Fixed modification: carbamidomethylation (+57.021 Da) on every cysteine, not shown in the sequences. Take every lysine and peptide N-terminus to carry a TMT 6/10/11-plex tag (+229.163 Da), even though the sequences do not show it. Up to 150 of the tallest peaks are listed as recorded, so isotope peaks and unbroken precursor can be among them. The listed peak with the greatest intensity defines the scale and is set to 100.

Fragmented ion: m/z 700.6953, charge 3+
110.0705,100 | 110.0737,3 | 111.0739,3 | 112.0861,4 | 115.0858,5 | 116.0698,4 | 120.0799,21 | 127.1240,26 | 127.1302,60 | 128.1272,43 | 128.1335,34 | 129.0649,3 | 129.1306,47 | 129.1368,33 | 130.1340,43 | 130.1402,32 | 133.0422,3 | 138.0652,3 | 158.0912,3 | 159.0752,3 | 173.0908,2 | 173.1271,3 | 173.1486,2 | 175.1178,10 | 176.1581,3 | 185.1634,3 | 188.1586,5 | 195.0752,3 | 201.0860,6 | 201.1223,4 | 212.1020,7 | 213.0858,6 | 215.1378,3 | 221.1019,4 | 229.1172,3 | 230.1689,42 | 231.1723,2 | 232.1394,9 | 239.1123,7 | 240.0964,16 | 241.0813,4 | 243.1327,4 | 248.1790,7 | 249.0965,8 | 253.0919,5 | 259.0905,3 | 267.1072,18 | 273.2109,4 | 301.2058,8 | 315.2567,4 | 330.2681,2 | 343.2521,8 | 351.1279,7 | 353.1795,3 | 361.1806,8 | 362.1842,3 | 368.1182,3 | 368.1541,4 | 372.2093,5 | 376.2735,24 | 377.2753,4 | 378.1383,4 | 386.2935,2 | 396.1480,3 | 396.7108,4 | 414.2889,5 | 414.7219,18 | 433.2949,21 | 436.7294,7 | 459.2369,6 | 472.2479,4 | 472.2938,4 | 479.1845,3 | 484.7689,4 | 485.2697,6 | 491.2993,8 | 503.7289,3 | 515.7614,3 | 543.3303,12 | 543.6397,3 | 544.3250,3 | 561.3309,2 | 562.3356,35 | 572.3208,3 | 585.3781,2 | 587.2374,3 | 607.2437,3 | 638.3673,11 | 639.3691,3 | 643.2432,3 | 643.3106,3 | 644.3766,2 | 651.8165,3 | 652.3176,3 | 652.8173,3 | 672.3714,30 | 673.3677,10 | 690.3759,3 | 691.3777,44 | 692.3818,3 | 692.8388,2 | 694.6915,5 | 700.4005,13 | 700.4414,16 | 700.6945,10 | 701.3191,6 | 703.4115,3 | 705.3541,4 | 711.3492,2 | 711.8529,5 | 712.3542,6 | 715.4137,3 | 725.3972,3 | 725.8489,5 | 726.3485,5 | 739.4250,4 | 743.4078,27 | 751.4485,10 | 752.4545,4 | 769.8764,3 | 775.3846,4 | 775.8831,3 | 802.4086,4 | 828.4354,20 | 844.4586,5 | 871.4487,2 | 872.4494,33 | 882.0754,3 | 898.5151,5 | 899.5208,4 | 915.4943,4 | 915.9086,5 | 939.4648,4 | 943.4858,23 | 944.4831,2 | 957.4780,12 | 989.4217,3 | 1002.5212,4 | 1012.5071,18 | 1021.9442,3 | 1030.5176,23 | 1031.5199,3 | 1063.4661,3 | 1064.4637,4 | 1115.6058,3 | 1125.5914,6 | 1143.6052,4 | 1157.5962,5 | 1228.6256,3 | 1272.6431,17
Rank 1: ALEEAEASLEHEEGK
Confidence: 0.99
Lower-ranked matches: none found
Modifications: only the fixed ones | Chemical formula: C84[13C]8H148N20[15N]2O33 | Theoretical neutral mass: 2099.0788 Da | Precursor mass error: -7.0 ppm | Measured neutral mass: 2099.064 Da | Cleavage: one end was not made by the enzyme
Ions assigned: Imm-H 110.0705, Imm-H 13C 111.0739, reporter 127.1240, reporter 127.1302, reporter 128.1272, reporter 128.1335, reporter 129.1306, reporter 129.1368, reporter 130.1340, reporter 130.1402, AS internal 159.0752, EA-CO internal 173.0908, SL-CO internal 173.1271, EA internal 201.0860, SL internal 201.1223, LE-CO internal 215.1378, whole tag 230.1689, whole tag 13C 231.1723, EH-CO internal 239.1123, EE-H2O internal 241.0813, LE internal 243.1327, EH-H2O internal 249.0965, EE internal 259.0905, EH internal 267.1072, a(1) 273.2109, b(1) 301.2058, y(1) 376.2735, y(1) 13C 377.2753, EHE-H2O internal 378.1383, a(2) 386.2935, EHE internal 396.1480, b(2) 414.2889, y(5)++ 414.7219, y(2) 433.2949, b(3) 543.3303, y(3)-H2O 544.3250, y(3) 562.3356, a(4) 644.3766, b(4) 672.3714, y(4)-H2O 673.3677, y(4) 691.3777, y(4) 13C 692.3818, p-H2O+++ 694.6915, p+++ 700.6945, b(11)++ 705.3541, a(5) 715.4137, b(5)-H2O 725.3972, b(5) 743.4078, b(12)++ 769.8764, y(5) 828.4354, a(6) 844.4586, b(6) 872.4494, a(7) 915.4943, y(6)-H2O 939.4648, b(7) 943.4858, b(7) 13C 944.4831, y(6) 957.4780, a(8) 1002.5212, b(8)-H2O 1012.5071, b(8) 1030.5176, b(8) 13C 1031.5199, a(9) 1115.6058, b(9)-H2O 1125.5914, b(9) 1143.6052, y(8) 1157.5962, y(9) 1228.6256, b(10) 1272.6431

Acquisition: Enzyme used for proteolysis: trypsin. Frag. method: HCD.